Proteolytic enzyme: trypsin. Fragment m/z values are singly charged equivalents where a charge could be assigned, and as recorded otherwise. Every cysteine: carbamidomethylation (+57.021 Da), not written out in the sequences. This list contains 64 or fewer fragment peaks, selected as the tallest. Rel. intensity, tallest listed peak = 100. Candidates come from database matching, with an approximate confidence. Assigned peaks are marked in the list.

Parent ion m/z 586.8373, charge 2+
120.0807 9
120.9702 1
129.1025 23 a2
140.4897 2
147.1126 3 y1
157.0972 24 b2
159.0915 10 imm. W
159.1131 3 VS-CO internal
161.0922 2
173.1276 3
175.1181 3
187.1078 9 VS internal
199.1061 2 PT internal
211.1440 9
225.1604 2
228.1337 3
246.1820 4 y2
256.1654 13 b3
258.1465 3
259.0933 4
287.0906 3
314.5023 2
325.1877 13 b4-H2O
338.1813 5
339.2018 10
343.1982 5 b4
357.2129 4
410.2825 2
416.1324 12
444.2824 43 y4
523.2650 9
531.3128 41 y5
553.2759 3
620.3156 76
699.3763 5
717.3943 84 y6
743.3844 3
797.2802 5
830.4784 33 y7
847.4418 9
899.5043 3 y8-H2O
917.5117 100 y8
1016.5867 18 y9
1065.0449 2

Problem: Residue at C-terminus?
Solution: Lysine, written K.

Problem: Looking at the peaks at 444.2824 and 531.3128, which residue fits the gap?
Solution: Delta = 87.0304; match: serine (S) (residue mass 87.0320).

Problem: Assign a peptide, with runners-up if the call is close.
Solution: GVVSLWSPTVK
ID confidence: 99%

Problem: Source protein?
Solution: WD repeat-containing protein 46 (LOC113504504, A0A7E5WQK5, Trichoplusia ni), residues 305 to 315.

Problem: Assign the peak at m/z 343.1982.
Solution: m/z 343.1982 = b4; the first 4 residues (GVVS), charge 1+.